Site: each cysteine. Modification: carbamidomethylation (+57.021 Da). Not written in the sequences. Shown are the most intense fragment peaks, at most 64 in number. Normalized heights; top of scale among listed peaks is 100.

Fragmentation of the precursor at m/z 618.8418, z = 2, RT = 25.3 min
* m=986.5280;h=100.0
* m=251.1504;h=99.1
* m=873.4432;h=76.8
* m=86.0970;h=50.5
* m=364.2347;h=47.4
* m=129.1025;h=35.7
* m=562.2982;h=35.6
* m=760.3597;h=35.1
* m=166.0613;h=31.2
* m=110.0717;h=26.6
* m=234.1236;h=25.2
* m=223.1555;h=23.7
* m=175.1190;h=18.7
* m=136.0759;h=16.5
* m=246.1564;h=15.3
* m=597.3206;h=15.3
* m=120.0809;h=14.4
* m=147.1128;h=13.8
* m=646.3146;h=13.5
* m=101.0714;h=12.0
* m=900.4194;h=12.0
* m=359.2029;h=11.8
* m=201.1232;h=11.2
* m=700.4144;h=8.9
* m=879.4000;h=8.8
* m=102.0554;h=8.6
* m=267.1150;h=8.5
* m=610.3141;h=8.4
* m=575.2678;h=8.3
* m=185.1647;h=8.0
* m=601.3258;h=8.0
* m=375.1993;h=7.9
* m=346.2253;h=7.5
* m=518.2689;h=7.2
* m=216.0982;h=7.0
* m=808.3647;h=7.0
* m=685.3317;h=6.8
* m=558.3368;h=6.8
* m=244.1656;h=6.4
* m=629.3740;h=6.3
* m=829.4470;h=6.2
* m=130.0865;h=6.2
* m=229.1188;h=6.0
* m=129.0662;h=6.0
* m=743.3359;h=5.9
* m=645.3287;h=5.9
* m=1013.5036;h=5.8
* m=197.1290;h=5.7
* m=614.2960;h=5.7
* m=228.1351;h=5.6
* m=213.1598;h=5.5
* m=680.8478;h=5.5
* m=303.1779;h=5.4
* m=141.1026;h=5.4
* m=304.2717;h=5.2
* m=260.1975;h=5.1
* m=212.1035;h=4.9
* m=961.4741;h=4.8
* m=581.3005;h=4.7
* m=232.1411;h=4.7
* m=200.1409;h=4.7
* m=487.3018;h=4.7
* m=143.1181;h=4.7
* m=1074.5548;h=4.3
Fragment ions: 175.1190 y1 +R; 246.1564 y2 +A; 375.1993 y3 +E; 646.3146 y6 +AAE; 760.3597 y7 +N; 873.4432 y8 +L; 986.5280 y9 +L; 562.2982 y10++ +H; 251.1504 b2 +IH; 364.2347 b3 +L; 743.3359 y7-NH3; 346.2253 b3-H2O; 223.1555 a2; 200.1409 LN-CO internal; 228.1351 LN internal; 86.0970 imm L/I; 102.0554 imm E; 110.0717 imm H
Candidate sequences: {"IHLLNAAEEAR": "99%"}
Modifications: none | Precursor error: +5.5 ppm | Bonds covered: 8 of 10 | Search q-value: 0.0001 | Precursor neutral mass: 1235.669 Da

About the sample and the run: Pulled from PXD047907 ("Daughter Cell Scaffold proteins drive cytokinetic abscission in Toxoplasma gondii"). Sample species: Toxoplasma gondii GT1. Sample conditions: material: tachyzoites. Protease: trypsin. The mass spectrometer used for acquisition was Q Exactive.